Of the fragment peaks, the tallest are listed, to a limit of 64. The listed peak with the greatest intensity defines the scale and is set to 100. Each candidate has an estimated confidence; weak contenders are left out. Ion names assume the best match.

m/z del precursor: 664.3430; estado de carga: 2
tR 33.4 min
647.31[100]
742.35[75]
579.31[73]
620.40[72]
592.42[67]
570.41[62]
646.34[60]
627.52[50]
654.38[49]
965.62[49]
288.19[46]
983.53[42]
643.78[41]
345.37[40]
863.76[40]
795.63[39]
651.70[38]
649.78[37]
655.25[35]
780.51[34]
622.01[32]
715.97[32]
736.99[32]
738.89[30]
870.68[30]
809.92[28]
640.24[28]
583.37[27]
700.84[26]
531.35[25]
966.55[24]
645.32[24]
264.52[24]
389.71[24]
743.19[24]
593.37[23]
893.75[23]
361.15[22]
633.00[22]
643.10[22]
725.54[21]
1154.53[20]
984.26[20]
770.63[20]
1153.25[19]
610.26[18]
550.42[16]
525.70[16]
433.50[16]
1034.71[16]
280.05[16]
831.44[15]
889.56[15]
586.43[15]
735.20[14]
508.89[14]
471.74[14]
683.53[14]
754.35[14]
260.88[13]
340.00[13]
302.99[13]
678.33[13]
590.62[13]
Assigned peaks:
y2	288.19
y3 or b3	345.37
y5	570.41
y10++	579.31
b5	586.43
y6	627.52
b6-H2O	683.53
y7	742.35
y7 isotope	743.19
y8	870.68
y9 or b9	983.53
Peptide: GLC[Propionamide]LQDGPQGIR (moderate)

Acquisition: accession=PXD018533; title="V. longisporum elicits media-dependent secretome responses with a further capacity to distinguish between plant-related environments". Sample from Verticillium longisporum. Sample conditions: strain: Vl43; material: culture supernatant (exoproteome); medium: simulated xylem medium; time: 4 days in test medium after 4 days pre-culture. Proteins were digested with trypsin. Tandem mass spectra were obtained on LTQ Orbitrap Velos by means of CID fragmentation. Expect fragment mass errors of up to 0.5 m/z.